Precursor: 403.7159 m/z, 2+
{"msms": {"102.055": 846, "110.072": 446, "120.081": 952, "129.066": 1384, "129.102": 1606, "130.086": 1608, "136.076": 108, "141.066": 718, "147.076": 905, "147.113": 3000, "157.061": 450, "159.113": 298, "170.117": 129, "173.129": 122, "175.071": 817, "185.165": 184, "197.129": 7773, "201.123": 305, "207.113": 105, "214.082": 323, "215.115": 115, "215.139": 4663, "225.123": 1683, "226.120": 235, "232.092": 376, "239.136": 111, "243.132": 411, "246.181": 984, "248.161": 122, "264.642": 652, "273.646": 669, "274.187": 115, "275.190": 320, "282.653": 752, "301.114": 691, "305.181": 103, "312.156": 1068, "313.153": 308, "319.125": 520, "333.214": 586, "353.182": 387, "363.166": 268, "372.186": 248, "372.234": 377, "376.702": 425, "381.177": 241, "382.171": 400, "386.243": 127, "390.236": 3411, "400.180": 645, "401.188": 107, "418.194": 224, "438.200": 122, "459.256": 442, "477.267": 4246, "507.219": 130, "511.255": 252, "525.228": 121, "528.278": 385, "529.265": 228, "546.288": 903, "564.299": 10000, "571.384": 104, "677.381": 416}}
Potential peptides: {"ELSSGSVK": "99%"}
Formula: C33H59N9O14
Monoisotopic mass: 805.4181 Da
Precursor mass error: -1.1 ppm
Explained intensity: 68%
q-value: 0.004
Taxon: Mus musculus
Measured neutral mass: 805.417 Da
Specificity: one end was not made by the enzyme
What each peak is:
* 147.113 = y1+
* 246.181 = y2+
* 333.214 = y3+
* 390.236 = y4+
* 477.267 = y5+
* 239.136 = y5++
* 564.299 = y6+
* 282.653 = y6++
* 677.381 = y7+
* 243.132 = b2+
* 129.102 = y1-H2O+
* 130.086 = y1-NH3+
* 459.256 = y5-H2O+
* 546.288 = y6-H2O+
* 273.646 = y6-H2O++
* 225.123 = b2-H2O+
* 312.156 = b3-H2O+
* 102.055 = a1+
* 215.139 = a2+
* 147.076 = internal SS-CO
* 157.061 = internal SS-H2O
* 173.129 = internal LS-CO
* 175.071 = internal SS
* 201.123 = internal LS
* 214.082 = internal SSG-H2O
* 232.092 = internal SSG
* 319.125 = internal SSGS

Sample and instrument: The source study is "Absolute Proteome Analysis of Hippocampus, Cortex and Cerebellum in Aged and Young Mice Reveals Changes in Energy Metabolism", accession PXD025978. Source organism: Mus musculus. Sample conditions: strain: C57BL/10J; extract: SDS lysate, MED FASP LysC and trypsin digest. Protein digestion was performed with trypsin. Tandem mass spectra were obtained on Q Exactive HF by means of HCD fragmentation.